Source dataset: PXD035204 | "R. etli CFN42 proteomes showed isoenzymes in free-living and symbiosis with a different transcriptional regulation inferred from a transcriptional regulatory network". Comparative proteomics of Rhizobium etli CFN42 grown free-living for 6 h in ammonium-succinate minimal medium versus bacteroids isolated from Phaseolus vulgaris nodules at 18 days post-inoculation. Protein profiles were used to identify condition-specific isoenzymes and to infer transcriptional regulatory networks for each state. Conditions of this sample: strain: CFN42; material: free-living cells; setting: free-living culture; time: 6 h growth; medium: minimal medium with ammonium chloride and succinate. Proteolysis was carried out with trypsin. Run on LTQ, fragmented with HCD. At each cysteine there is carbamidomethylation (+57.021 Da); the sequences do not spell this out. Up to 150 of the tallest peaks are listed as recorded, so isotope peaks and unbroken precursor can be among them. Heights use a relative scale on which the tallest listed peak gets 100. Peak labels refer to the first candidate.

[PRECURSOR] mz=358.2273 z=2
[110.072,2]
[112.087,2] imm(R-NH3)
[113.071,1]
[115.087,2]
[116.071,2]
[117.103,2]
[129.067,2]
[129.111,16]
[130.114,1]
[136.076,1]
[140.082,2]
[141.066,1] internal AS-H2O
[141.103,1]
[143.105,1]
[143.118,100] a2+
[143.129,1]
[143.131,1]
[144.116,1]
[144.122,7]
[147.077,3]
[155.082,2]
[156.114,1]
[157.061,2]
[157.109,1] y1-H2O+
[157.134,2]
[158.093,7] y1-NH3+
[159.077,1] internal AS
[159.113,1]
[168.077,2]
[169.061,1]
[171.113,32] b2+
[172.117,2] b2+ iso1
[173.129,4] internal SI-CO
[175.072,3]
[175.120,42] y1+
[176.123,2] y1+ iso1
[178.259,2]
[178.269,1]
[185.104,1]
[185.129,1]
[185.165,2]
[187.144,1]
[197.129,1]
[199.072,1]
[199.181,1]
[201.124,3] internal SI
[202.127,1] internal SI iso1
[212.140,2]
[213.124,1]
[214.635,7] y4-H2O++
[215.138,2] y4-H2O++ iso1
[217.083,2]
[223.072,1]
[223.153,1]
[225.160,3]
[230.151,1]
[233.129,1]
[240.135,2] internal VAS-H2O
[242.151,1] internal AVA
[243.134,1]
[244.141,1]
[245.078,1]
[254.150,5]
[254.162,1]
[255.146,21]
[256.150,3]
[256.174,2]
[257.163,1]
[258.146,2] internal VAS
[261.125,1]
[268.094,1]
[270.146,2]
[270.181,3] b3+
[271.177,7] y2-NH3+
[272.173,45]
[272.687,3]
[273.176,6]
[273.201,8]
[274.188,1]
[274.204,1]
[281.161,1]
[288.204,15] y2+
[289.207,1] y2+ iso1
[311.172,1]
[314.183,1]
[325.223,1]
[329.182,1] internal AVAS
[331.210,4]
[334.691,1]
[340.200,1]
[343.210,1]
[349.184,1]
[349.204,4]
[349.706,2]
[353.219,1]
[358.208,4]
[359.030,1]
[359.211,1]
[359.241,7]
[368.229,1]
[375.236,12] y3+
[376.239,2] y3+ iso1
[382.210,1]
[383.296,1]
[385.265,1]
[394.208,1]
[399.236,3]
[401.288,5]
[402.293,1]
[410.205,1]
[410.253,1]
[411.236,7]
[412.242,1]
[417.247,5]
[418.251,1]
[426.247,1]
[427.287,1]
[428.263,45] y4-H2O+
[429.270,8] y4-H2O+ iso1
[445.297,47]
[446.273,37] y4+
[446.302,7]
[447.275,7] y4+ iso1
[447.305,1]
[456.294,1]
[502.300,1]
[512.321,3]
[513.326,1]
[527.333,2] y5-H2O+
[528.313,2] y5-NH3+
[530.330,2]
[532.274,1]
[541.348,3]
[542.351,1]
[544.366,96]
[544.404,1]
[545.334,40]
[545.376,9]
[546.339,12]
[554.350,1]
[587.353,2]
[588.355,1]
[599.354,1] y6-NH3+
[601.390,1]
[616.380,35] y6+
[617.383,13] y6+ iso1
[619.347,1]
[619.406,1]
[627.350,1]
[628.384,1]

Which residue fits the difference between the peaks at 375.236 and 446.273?
Taking the difference yields 71.037, in agreement with alanine (A), residue mass 71.037.

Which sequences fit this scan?
* VAVASIR (98%)